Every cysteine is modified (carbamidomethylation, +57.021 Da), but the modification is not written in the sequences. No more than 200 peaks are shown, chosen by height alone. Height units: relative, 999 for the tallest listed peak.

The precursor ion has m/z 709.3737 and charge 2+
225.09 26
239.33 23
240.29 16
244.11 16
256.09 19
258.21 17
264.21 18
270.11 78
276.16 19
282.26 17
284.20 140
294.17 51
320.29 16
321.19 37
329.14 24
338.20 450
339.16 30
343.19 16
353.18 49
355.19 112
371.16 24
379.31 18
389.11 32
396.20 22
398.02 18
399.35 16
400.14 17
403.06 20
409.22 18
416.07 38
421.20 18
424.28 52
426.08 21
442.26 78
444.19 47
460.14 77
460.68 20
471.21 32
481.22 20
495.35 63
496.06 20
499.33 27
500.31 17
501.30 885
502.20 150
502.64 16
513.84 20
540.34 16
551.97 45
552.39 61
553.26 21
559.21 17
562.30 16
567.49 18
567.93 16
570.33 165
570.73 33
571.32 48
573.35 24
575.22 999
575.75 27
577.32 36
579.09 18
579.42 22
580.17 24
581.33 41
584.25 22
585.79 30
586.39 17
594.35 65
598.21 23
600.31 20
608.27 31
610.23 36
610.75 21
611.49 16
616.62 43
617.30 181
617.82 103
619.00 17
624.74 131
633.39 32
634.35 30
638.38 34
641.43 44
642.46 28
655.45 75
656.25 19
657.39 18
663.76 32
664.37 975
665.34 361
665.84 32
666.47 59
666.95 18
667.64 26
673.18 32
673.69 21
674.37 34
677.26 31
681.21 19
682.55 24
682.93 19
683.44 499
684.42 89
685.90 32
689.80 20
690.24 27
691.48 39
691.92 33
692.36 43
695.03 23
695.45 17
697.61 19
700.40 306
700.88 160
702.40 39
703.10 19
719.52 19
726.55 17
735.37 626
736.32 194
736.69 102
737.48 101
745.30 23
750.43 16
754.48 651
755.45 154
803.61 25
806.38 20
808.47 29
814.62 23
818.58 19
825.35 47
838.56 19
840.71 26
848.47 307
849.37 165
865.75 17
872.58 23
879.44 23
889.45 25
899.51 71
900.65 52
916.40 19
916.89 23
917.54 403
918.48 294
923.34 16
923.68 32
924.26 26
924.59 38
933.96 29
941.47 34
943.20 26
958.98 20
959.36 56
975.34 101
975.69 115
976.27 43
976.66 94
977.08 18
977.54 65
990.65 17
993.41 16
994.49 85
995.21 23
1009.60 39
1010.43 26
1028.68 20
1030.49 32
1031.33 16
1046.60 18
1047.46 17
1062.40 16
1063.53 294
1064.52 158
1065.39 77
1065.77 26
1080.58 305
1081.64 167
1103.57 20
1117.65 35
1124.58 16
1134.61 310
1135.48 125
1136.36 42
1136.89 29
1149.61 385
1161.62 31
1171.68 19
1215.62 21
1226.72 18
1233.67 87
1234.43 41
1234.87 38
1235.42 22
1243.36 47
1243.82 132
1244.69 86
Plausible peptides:
  ALVASQLAYYYR (prob. 0.99)
Mods: none
Explained intensity: 56%
Bonds covered: 9 of 11
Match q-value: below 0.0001
Protein: BRK domain-containing protein (AB1Y20_013409, A0AB34IFQ7)
Residues: 1377-1388
Species: Prymnesium parvum
Residues the ladder does not order: A1-L2, Y11-R12
Peak annotations: 284.20 b3+ | 321.19 y2-NH3+ | 338.20 y2+ | 355.19 b4+ | 424.28 b5-H2O+ | 442.26 b5+ | 501.30 y3+ | 502.20 y3+ 13C | 552.39 b6-H2O+ | 570.33 b6+ | 617.30 y10++ | 664.37 y4+ | 665.34 y4+ 13C | 683.44 b7+ | 684.42 b7+ 13C | 700.40 p-H2O++ | 735.37 y5+ | 736.32 y5+ 13C | 754.48 b8+ | 755.45 b8+ 13C | 848.47 y6+ | 849.37 y6+ 13C | 899.51 b9-H2O+ | 900.65 b9-H2O+ 13C | 917.54 b9+ | 918.48 b9+ 13C | 1063.53 y8+ | 1064.52 y8+ 13C | 1080.58 b10+ | 1081.64 b10+ 13C | 1134.61 y9+ | 1135.48 y9+ 13C | 1233.67 y10+

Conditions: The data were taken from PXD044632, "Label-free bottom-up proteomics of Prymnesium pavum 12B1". Taxonomy: Prymnesium parvum. Recorded for this sample: strain: 12B1; material: lyophilized cell pellet; extract: tryptic peptides (urea/SDS lysate). Protease used: trypsin. Fragmentation was carried out by CID, with Orbitrap Fusion as the instrument. Fragments were measured at unit resolution, so match them within 0.5 m/z.